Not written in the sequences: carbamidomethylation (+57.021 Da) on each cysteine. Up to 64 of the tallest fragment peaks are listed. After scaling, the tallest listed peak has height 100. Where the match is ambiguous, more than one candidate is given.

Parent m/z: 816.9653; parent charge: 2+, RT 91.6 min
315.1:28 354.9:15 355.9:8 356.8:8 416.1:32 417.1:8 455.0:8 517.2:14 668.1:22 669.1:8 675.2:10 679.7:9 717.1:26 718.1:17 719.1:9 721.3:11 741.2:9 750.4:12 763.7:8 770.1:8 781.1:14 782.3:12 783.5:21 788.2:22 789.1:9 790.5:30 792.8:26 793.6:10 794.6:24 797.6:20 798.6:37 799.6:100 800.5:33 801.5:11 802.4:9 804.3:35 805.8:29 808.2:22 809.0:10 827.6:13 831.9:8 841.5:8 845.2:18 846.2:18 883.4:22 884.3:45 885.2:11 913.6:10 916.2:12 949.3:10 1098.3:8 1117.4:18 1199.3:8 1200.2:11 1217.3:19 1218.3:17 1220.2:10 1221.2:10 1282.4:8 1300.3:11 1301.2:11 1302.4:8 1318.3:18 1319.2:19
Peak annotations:
| m/z | ion |
|---|---|
| 315.1 | y3 |
| 416.1 | y4 |
| 517.2 | y5 |
| 717.1 | y7 |
| 845.2 | y8 |
| 1220.2 | y11 |
| 675.2 | b6 |
| 788.2 | b7 |
| 916.2 | b8 |
| 1217.3 | b11 |
| 1318.3 | b12 |
| 770.1 | b7-H2O |
| 1098.3 | b10-H2O |
| 1199.3 | b11-H2O |
| 417.1 | y4 isotope |
| 789.1 | b7 isotope |
| 1218.3 | b11 isotope |
Best candidate: SIIVDFIQSLTTPAK, 0.99
Calculated mass: 1631.9134 Da; Share of listed intensity explained: 24%; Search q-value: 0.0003

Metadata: The protease used was trypsin. The peptide ions were fragmented by CID. Expect fragment mass errors of up to 0.5 m/z.